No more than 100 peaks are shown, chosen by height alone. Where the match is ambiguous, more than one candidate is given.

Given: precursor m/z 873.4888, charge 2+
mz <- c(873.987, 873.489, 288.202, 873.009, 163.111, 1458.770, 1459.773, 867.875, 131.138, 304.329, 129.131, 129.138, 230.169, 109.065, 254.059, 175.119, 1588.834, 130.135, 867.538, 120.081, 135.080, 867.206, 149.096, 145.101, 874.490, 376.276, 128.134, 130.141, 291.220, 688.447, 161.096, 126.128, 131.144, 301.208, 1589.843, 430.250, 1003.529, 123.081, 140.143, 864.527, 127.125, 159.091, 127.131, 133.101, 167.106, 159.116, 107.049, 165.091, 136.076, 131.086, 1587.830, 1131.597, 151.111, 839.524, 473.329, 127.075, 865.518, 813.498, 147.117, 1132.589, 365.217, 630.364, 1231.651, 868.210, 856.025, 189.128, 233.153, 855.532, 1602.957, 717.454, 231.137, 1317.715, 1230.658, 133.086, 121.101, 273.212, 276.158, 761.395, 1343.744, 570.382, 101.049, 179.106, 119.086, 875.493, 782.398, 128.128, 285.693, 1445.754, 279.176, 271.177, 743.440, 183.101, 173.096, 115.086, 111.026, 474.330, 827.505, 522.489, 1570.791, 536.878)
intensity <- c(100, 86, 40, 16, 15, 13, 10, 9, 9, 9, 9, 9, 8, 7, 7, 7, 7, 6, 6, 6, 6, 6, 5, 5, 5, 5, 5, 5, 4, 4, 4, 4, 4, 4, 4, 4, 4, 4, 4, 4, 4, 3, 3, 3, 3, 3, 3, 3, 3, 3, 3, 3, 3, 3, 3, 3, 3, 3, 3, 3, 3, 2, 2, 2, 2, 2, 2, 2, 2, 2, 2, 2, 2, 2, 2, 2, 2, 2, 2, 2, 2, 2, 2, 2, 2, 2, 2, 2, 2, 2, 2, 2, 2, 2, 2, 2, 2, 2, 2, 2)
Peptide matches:
- [+229.1629]-AEISMLEGAVLDIR | 99%
PTMs: a TMT 6/10/11-plex tag on the N-terminus
Elemental formula: C73[13C]4H133N18[15N]O24S
Error: +2.0 ppm
Intensity explained: 59%
Backbone bonds with an ion: 9 of 13
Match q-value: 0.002
Precursor neutral mass: 1744.963 Da
Order not fixed by the main ion series: I3-S4, M5-E7, G8-A9
Explained peaks: y1 = 175.119; y2 = 288.202; y7 = 743.440; y13 = 1445.754; b1 = 301.208; b2 = 430.250; b4 = 630.364; b7 = 1003.529; b9 = 1131.597; b10 = 1230.658; b11 = 1343.744; b12 = 1458.770; y2-NH3 = 271.177; a1 = 273.212; precursor 2+ = 873.489; intact tag = 230.169; reporter ion = 126.128; reporter ion = 127.125; reporter ion = 127.131; reporter ion = 128.128; reporter ion = 128.134; reporter ion = 129.131; reporter ion = 129.138; reporter ion = 130.135; reporter ion = 130.141; reporter ion = 131.138; reporter ion = 131.144; precursor 2+ M+1 = 873.987; precursor 2+ M+2 = 874.490; b10 M+1 = 1231.651; b12 M+1 = 1459.773

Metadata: The sample was taken from Homo sapiens. The sample: material: blood plasma; extract: HILIC-enriched N-glycopeptides, deglycosylated with PNGase F; mixed groups: stage I lung adenocarcinoma and healthy controls. Digestion protease: trypsin. Spectra from Q Exactive HF, fragmentation method HCD.